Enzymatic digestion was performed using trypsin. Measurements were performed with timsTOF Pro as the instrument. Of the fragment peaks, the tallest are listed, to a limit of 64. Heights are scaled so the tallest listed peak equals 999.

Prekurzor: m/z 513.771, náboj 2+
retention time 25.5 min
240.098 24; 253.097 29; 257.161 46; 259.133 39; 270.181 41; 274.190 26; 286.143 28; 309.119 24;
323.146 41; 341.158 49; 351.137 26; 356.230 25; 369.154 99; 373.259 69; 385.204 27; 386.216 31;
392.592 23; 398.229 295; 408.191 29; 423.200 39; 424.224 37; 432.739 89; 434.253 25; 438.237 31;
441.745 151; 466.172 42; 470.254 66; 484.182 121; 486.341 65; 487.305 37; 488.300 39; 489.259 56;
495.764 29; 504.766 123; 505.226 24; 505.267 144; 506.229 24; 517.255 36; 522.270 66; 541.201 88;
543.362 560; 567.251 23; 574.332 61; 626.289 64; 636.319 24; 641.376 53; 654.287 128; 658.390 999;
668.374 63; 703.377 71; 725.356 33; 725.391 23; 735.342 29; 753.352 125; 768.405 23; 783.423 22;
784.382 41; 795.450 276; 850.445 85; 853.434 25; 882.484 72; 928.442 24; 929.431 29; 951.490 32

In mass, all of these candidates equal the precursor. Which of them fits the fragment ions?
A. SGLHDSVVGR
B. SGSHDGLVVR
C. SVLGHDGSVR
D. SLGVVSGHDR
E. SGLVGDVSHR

B
Matched b and y ions per candidate: 4 for A, 15 for B, 3 for C, 2 for D and 4 for E.

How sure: 99%
Fragment assignments: y2 +VR 274.190, y3 +V 373.259, y4 +L 486.341, y5 +G 543.362, y6 +D 658.390, y7 +H 795.450, y7++ 398.229, y8 +S 882.484, y8++ 441.745, y9++ +G 470.254, b4 369.154, b5 +D 484.182, b6 +G 541.201, b7 +L 654.287, b8 +V 753.352, y2-NH3 257.161, y3-NH3 356.230, y8-H2O++ 432.739, b5-H2O 466.172, b8-H2O 735.342, a4 341.158, a7 626.289, a8 725.356, prec-H2O++ 504.766, int GLV 270.181, int DGL 286.143, int HDGL 423.200, prec-H2O++ isotope 505.267